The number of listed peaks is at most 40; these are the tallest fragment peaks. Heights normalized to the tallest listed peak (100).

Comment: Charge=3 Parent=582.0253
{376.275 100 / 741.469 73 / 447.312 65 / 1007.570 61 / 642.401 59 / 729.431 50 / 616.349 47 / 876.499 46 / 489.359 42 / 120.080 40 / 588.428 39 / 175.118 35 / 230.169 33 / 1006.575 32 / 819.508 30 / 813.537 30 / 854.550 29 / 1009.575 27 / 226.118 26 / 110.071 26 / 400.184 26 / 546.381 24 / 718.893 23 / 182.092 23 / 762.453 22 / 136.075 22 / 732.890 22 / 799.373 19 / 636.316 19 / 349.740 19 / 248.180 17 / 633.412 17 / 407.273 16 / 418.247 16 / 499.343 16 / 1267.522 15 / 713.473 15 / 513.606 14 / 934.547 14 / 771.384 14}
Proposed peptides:
  (+229.16)-LEVAVLQESVAK(+229.16) (confidence 0.99)
PTMs: a TMT 6/10/11-plex tag on the N-terminus and a TMT 6/10/11-plex tag on K12; Chemical formula: C73[13C]8H140N16[15N]2O23; Calculated monoisotopic mass: 1743.0548 Da; Error: -0.4 ppm; Organism: Felis catus; Neutral mass: 1743.054 Da; Order not fixed by the main ion series: L1-A4
Peak identities: [(376.275, "y1"), (741.469, "b5"), (447.312, "y2"), (642.401, "b4"), (230.169, "whole tag"), (854.550, "b6"), (546.381, "y3"), (762.453, "y5"), (633.412, "y4"), (713.473, "a5")]

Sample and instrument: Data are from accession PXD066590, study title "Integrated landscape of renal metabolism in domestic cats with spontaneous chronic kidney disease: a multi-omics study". This one is from Felis catus. Experimental condition: material: kidney medulla. For digestion, trypsin was used. Instrument used: Orbitrap Fusion Lumos.